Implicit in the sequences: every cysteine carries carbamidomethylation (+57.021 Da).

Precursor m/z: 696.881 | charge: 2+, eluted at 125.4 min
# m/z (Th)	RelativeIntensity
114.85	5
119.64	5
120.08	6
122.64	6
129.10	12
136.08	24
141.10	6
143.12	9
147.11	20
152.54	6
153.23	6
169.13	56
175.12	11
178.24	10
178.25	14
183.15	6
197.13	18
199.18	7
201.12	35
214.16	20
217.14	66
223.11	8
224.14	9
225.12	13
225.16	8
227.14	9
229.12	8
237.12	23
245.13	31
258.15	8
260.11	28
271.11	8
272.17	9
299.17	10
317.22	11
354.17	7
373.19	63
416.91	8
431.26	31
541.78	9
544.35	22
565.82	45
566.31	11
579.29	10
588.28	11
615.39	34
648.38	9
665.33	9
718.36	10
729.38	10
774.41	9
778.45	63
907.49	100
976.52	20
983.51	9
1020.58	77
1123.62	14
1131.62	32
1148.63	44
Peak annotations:
907.49 y8
1020.58 y9
217.14 a2
373.19 b3
778.45 y7
565.82 y10-H2O++
1148.63 y10
615.39 y6
1131.62 y10-NH3
431.26 y4
245.13 b2
260.11 internal MQ
136.08 Imm-Y
544.35 y5
147.11 y1
129.10 y1-H2O
566.31 y10-NH3++
317.22 y3
299.17 internal ALN
Peptide candidates: {"LMQIEYALNAVK": "99%"}
Theoretical neutral mass: 1391.7483 Da
Share of listed intensity explained: 61%
Bonds covered: 9 of 11
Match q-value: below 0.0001
Protein match: Proteasome subunit alpha type-2 (pas-2, Q27488)
Residues: 18-29
Species: Caenorhabditis elegans

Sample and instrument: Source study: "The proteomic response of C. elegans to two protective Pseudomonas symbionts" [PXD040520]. The sample was taken from Caenorhabditis elegans. Experimental condition: material: whole body; genotype: wild type; treatment: Pseudomonas lurida MYb11; time: 12 h post L4 (young adult); medium: peptone-free medium plates. The proteins were cleaved with trypsin. Run on Orbitrap Fusion Lumos, fragmented with HCD.